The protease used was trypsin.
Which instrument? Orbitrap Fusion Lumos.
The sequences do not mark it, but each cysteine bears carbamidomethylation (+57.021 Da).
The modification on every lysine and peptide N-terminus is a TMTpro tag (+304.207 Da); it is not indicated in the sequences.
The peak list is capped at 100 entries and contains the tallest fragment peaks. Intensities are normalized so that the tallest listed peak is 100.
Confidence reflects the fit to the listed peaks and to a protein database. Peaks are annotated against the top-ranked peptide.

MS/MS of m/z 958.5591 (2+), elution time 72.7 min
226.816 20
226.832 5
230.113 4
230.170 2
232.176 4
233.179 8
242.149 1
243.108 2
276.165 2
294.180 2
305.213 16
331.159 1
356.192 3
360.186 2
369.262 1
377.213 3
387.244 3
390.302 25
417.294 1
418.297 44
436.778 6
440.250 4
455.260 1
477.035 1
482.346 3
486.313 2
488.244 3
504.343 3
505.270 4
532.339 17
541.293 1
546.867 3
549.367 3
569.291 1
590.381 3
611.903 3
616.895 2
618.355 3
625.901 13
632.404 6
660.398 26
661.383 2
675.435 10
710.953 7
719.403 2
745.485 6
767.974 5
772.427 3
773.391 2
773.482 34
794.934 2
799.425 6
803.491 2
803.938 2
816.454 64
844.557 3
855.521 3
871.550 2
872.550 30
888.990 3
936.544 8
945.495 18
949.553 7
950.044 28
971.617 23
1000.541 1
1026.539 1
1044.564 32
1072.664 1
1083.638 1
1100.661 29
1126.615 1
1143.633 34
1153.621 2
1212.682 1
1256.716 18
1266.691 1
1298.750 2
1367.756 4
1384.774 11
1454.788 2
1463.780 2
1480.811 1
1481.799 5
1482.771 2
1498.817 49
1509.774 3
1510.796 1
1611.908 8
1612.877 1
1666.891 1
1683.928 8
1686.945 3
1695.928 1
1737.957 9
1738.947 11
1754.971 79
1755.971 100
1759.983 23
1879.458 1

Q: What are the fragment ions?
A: {"internal QT": 230.113, "internal QL": 242.149, "internal NQ": 243.108, "y2": 276.165, "intact tag": 305.213, "internal QTT": 331.159, "internal NQL": 356.192, "y3-NH3": 360.186, "y3": 377.213, "a1": 390.302, "b1": 418.297, "internal PTLQ": 440.250, "internal NQLV": 455.260, "y4-NH3": 488.244, "a2": 504.343, "y4": 505.270, "b2": 532.339, "internal PTLQT": 541.293, "y5": 618.355, "a3": 632.404, "b3": 660.398, "y6": 719.403, "a4": 745.485, "b4": 773.482, "y7-NH3": 799.425, "y7": 816.454, "a5": 844.557, "b5-NH3": 855.521, "b5": 872.550, "y8": 945.495, "parent-H2O++": 949.553, "parent-NH3++": 950.044, "b6": 971.617, "y9": 1044.564, "a7": 1072.664, "b7-NH3": 1083.638, "b7": 1100.661, "y10-NH3": 1126.615, "y10": 1143.633, "y11": 1256.716, "b9": 1298.750, "y12-NH3": 1367.756, "y12": 1384.774, "y13-H2O": 1480.811, "y13-NH3": 1481.799, "y13": 1498.817}

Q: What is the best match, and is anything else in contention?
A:
1. INQLVVEPTLQTTR | 99%

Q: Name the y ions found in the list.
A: y2, y3, y4, y5, y6, y7, y8, y9, y10, y11, y12 and y13.

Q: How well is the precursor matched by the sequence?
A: Calculated m/z 958.5604 implies an error of -1.4 ppm.

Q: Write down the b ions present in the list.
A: b1, b2, b3, b4, b5, b6, b7 and b9.